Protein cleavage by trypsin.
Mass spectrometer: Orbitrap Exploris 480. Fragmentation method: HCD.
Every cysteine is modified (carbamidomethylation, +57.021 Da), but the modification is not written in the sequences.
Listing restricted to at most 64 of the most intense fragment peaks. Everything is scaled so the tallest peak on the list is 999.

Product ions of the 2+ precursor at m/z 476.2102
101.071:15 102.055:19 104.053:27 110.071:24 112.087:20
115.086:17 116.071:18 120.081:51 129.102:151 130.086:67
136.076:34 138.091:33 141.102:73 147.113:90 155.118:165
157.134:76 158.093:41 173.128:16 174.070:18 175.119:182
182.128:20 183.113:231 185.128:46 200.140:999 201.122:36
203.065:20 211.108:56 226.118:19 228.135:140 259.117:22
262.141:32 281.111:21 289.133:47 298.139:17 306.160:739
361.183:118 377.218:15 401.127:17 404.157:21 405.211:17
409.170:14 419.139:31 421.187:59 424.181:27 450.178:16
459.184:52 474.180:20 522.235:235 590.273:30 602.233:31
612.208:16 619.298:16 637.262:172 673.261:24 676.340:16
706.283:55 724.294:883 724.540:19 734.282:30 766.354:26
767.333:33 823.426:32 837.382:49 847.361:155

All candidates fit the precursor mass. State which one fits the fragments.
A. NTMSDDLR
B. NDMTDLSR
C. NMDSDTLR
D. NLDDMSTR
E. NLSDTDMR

Best fit: E
Per candidate, the matched b and y ions number 2 for A, 2 for B, 2 for C, 4 for D and 8 for E.

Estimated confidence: probable, 90%
Peaks accounted for: 175.119: y1, 306.160: y2, 421.187: y3, 522.235: y4, 637.262: y5, 724.294: y6, 837.382: y7, 228.135: b2, 158.093: y1-NH3, 289.133: y2-NH3, 404.157: y3-NH3, 706.283: y6-H2O, 211.108: b2-NH3, 298.139: b3-NH3, 200.140: a2, 173.128: int. LS-CO, 183.113: int. LS-H2O, 201.122: int. LS, 203.065: int. SD, 419.139: int. SDTD, 104.053: imm. M, 112.087: imm. R-NH3